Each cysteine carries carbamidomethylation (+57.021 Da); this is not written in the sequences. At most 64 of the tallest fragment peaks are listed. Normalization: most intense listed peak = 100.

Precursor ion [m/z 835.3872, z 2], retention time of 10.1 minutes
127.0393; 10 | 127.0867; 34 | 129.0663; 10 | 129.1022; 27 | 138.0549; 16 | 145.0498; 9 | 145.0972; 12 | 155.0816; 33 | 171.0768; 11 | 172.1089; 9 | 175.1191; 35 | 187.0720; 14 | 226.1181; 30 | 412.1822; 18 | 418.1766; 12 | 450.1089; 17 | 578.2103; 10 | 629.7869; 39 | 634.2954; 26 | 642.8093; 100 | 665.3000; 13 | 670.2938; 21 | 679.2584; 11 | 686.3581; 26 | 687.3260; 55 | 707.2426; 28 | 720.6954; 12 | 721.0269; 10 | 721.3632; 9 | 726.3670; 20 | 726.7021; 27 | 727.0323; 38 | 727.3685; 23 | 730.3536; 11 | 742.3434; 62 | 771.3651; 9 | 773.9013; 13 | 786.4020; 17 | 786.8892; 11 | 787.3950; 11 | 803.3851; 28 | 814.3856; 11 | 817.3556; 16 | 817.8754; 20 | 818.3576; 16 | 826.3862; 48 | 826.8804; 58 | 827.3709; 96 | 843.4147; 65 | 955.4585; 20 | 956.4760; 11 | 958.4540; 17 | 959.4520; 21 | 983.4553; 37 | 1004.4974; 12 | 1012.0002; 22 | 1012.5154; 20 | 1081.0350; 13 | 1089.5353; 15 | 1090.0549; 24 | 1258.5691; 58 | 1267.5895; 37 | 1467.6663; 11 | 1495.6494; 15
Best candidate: GAAGEP[Oxidation]GRDGVPGGP[Oxidation]GMR
Estimated confidence: 20%
Could also be: GAAGEP[Oxidation]GRDGVP[Oxidation]GGPGMR, probability 15%
These differ only in where the modification sits.
Fragment ions (first sequence):
127.0867  internal PG-28
129.0663  b2
155.0816  internal PG
171.0768  internal P[Oxidation]G
172.1089  a3
175.1191  y1
187.0720  internal GE
634.2954  y13-17^2
642.8093  y13^2
670.2938  y7-17
687.3260  y7
771.3651  y16^2
786.4020  y8
826.3862  precursor-18^2
826.8804  precursor-17^2
827.3709  b9
843.4147  y9
955.4585  a11
958.4540  y10
983.4553  b11
1267.5895  y13-17
1467.6663  a17
1495.6494  b17

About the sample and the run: Species of origin: Homo sapiens. Recorded for this sample: material: dermis (de-epithelialized skin); extract: 0.5 M sodium chloride (loosely bound ECM fraction). The sample was digested using trypsin. Instrument of acquisition: Q Exactive.